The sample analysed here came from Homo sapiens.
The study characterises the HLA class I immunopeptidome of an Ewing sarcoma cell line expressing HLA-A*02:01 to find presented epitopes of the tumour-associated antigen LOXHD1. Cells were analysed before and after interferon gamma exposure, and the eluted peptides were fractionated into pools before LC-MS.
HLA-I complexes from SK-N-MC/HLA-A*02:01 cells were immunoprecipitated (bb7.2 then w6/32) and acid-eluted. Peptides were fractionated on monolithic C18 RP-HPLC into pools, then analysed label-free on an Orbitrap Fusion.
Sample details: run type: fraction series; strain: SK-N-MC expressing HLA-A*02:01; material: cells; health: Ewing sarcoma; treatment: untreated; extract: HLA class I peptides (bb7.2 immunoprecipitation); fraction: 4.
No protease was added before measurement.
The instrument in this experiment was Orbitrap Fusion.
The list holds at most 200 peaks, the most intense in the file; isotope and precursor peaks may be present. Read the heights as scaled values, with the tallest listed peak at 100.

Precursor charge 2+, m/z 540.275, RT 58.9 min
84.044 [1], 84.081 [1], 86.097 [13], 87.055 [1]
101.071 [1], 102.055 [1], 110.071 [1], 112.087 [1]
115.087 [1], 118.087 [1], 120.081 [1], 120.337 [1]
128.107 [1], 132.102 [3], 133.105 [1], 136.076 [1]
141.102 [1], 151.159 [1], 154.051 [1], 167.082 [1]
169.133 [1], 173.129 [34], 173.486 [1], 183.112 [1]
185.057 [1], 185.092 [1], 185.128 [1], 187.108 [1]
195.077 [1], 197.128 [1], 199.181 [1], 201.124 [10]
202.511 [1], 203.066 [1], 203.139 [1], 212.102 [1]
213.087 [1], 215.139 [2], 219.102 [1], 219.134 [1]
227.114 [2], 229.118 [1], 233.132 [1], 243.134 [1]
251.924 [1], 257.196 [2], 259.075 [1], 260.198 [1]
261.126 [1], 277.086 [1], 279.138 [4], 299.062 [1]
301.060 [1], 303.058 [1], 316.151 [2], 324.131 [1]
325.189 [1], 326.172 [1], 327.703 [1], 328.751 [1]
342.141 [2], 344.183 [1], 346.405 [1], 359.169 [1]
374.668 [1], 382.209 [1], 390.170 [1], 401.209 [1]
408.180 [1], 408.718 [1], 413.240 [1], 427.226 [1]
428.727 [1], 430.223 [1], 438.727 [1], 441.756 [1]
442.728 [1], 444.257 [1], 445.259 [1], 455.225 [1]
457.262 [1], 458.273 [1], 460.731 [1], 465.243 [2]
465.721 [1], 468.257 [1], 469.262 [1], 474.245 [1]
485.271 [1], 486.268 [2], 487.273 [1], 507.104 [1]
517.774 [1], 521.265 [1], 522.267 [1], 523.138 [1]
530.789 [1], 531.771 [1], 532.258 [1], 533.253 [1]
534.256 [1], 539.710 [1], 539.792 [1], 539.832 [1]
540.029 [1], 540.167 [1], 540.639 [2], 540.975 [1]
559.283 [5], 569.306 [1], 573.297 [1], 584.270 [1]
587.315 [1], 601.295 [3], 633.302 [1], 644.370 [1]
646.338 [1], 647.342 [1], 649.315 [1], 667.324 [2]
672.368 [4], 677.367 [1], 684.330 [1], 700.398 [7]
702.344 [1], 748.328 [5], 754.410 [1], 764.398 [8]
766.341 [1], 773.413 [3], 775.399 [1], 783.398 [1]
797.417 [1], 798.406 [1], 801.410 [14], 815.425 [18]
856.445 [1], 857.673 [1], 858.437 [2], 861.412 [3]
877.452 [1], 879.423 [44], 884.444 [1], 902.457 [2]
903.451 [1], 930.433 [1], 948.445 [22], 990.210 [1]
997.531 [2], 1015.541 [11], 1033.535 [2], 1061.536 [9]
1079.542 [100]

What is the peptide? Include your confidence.
SLDSRIEM[Oxidation]L
Match confidence: 0.99
Other candidates: none found

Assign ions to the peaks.
  84.04 imm(E-18)
  86.10 imm(L/I)
  102.06 imm(E)
  112.09 imm(R-17)
  132.10 y_1
  133.11 y_1 iso1
  173.13 a_2
  183.11 b_2-18
  185.06 internal DS-18
  201.12 b_2
  203.07 internal DS
  215.14 y_2-64
  229.12 internal LD
  243.13 internal IE
  259.08 internal EM[Oxidation]-18
  261.13 y_2-18
  277.09 internal EM[Oxidation]
  279.14 y_2
  316.15 b_3
  344.18 y_3-64
  359.17 internal DSR
  390.17 y_3-18
  401.21 b_7^2+
  408.18 y_3
  465.72 b_8-18^2+
  486.27 internal SRIE
  487.27 internal SRIE iso1
  521.27 y_4
  522.27 y_4 iso1
  559.28 b_5
  644.37 a_6
  672.37 b_6
  677.37 y_5
  700.40 y_6-64
  764.40 y_6
  773.41 a_7
  783.40 b_7-18
  801.41 b_7
  815.43 y_7-64
  861.41 y_7-18
  879.42 y_7
  884.44 b_8-64
  930.43 b_8-18
  948.45 b_8
  1079.54 precursor